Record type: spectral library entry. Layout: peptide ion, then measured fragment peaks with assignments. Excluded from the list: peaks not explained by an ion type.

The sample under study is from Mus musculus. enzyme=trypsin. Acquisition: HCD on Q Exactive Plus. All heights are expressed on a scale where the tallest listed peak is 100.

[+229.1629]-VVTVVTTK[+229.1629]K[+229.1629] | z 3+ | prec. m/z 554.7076
230.169	100	cleaved tag
282.180	7	VTV-H2O internal
300.190	5	VTV internal
301.242	27	a1
329.237	39	b1
376.274	16	y1
417.793	4	y3^2
428.306	18	b2
468.316	12	y4^2
517.850	13	y5^2
529.354	14	b3
548.704	5	prec-H2O^3
567.383	10	y6^2
610.410	2	b4-H2O
617.907	20	y7^2
628.422	10	b4
667.442	24	y8^2
727.486	10	b5
733.527	2	y2
834.579	8	y3
935.625	10	y4
1034.690	8	y5
1133.760	2	y6
Confidence: 0.99

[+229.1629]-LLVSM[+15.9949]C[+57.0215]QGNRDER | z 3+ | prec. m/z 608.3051
101.071	2	immonium Q
112.087	3	immonium R-NH3
133.043	8	immonium C(cam)
158.092	4	y1-NH3
175.118	33	y1
230.169	38	cleaved tag
286.150	5	y2-H2O
287.134	5	y2-NH3
304.160	100	y2
315.258	9	a1
343.253	18	b1
419.186	3	y3
428.341	3	a2
456.337	20	b2
527.410	3	a3
555.405	14	b3
586.974	53	prec-CH4SO^3
624.426	5	b4-H2O
642.437	10	b4
725.472	4	b5-CH4SO
729.322	6	y6-NH3
760.380	5	b11^2
Confidence: 0.99

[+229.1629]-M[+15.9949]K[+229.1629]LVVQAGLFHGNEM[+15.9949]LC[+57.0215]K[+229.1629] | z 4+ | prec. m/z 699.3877
110.071	100	immonium H
120.081	39	immonium F
230.169	40	cleaved tag
376.274	32	y1
473.810	14	b4^2
523.343	10	b5^2
536.305	52	y2
585.298	9	y8-CH4SO^2
586.015	6	b12^3
587.373	9	b6^2
617.299	6	y8^2
617.797	6	y8^2 isotope
622.891	8	b7^2
649.388	27	y3
651.401	42	b8^2
683.387	15	prec-CH4SO^4
683.638	43	prec-CH4SO^4 isotope
683.886	33	prec-CH4SO^4 2nd isotope
707.944	25	b9^2
732.425	24	y4-CH4SO
781.475	9	b10^2
861.467	9	y5-CH4SO
975.508	10	y6-CH4SO
1032.528	20	y7-CH4SO
1096.528	7	y7
Confidence: 0.99

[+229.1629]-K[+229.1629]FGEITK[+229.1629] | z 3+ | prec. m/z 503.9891
120.081	9	immonium F
230.169	100	cleaved tag
294.217	12	b1^2
367.751	4	b2^2
376.274	28	y1
396.261	6	b3^2
460.782	43	b4^2
477.321	23	y2
497.987	6	prec-H2O^3
517.325	9	b5^2
567.849	6	b6^2
587.425	7	b1
590.405	14	y3
776.469	12	y5
892.561	4	a4
920.558	11	b4
923.540	11	y6
Confidence: 0.99